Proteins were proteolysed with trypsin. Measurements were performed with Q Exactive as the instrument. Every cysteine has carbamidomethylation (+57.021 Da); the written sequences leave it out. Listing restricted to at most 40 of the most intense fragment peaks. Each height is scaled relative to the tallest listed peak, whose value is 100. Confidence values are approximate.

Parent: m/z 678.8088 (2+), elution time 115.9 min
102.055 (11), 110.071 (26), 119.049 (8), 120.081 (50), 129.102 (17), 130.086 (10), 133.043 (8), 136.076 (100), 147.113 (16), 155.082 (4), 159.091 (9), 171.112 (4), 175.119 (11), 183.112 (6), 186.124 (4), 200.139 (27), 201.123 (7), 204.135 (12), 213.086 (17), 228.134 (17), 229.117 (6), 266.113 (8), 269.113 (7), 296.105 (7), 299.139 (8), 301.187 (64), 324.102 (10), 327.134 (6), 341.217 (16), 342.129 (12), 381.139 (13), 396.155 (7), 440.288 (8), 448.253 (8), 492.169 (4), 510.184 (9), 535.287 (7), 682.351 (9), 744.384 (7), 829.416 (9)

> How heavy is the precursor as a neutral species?
Computed: 1355.603 Da. Method: (m/z − 1.00728) × 2.

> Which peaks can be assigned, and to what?
mz,ion
147.113,y1 +K
204.135,y2 +G
301.187,y3 +P
448.253,y4 +F
535.287,y5 +S
682.351,y6 +F
829.416,y7 +F
129.102,y1-H2O
130.086,y1-NH3
186.124,y2-H2O
266.113,b3-H2O
381.139,b4-H2O
510.184,b5-H2O
102.055,a1
342.129,internal PDE
120.081,imm(F)

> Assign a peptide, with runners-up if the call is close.
EGPDEFFSFPGK
Match probability: 0.99

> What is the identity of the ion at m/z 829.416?
The signal at m/z 829.416 corresponds to y7, namely the last 7 residues (FFSFPGK), charge 1+.